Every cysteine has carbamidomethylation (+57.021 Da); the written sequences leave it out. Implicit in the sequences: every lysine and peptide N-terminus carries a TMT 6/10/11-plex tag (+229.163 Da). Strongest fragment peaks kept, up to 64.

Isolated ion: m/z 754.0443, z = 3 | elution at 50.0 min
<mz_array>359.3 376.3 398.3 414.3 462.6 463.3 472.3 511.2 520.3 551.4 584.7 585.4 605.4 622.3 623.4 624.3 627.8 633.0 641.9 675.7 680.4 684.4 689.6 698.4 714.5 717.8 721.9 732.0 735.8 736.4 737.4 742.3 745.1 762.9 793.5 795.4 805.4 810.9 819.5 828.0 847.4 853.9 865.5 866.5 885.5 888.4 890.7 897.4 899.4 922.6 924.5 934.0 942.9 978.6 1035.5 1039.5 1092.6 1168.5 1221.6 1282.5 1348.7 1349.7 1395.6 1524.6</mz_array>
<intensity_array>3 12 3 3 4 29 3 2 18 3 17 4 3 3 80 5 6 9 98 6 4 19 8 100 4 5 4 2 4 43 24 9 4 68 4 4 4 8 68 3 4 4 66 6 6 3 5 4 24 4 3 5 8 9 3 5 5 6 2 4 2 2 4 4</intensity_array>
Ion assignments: 376.3 y1, 463.3 y2, 623.4 y3, 736.4 y4, 865.5 y5, 978.6 y6, 1092.6 y7, 1221.6 y8, 414.3 b2, 551.4 b3, 680.4 b4, 795.4 b5, 398.3 b5 2+, 924.5 b6, 1039.5 b7, 520.3 b7 2+, 1168.5 b8, 584.7 b8 2+, 1282.5 b9, 641.9 b9 2+, 1395.6 b10, 698.4 b10 2+, 1524.6 b11, 762.9 b11 2+, 819.5 b12 2+, 899.4 b13 2+, 942.9 b14 2+, 359.3 y1-NH3, 605.4 y3-H2O, 847.4 y5-H2O, 511.2 b7-H2O 2+, 633.0 b9-H2O 2+, 624.3 y3 iso1, 737.4 y4 iso1, 866.5 y5 iso1
Rank 1: AIHEDEDENIEICSK (prob. 0.99)
Chemical formula: C89[13C]8H156N22[15N]2O35S
Precursor mass error: +0.7 ppm
Matched intensity: 84%
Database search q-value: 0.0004
From protein: Serine/threonine-protein kinase Nek1 (NEK1, Q96PY6)
Protein positions: 1211-1225
Taxon: Homo sapiens
Neutral mass: 2259.111 Da
Stretches of unproven order: A1-I2

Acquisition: In terms of species, the sample is from Homo sapiens. Sample details: run type: fraction series; strain: Jurkat; material: cells; health: T-cell acute lymphoblastic leukemia cell line; time: 4 hours; tmt channels: vehicle (DMSO) x3, ALV1 1 µM, ALV2 1 µM; fraction: 2. Digestion protease: trypsin. Instrument used: Orbitrap Fusion Lumos. Fragmentation used: CID. MS2 resolution: low (0.5 m/z tolerance).